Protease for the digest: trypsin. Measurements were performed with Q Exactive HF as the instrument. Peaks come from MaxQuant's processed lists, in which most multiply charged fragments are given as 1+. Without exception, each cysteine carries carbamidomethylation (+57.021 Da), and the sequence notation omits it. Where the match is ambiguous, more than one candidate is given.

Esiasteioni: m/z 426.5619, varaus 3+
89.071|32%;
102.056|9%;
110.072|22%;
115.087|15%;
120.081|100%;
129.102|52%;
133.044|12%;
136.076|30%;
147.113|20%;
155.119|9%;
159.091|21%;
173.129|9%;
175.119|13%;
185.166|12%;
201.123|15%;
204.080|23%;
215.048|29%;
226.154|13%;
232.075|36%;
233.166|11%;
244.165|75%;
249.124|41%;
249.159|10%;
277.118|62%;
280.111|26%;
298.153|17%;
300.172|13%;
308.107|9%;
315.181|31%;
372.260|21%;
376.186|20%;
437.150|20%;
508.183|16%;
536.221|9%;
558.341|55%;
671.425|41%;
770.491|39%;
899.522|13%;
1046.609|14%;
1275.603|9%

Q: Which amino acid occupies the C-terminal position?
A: Lysine (K).

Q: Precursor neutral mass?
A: Take the m/z, subtract 1.00728, multiply what remains by 3, and you get 1276.664 Da.

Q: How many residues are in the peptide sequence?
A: 10 amino acid residues.

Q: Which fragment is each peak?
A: 102.06 E immonium, 120.08 F immonium, 129.10 y1-H2O, 133.04 C(cam) immonium, 147.11 y1, 159.09 W immonium, 204.08 a2, 226.15 y2-H2O, 232.08 b2, 244.17 y2, 249.12 int(FE-CO), 277.12 int(FE), 280.11 int(CF-CO), 300.17 int(IW), 308.11 int(CF), 315.18 int(WK), 372.26 y3, 376.19 int(FEV), 437.15 int(CFE), 508.18 b4, 536.22 int(CFEV), 558.34 y4, 671.43 y5, 770.49 y6, 1046.61 y8

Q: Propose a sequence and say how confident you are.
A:
* ACFEVIWKPK (99%)

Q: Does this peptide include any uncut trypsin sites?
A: There are none.

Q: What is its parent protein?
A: Exosome complex exonuclease RRP46 homolog (RRP46, Q9LX74), residues 60 to 69; the same sequence is also encoded elsewhere (other genes: 3).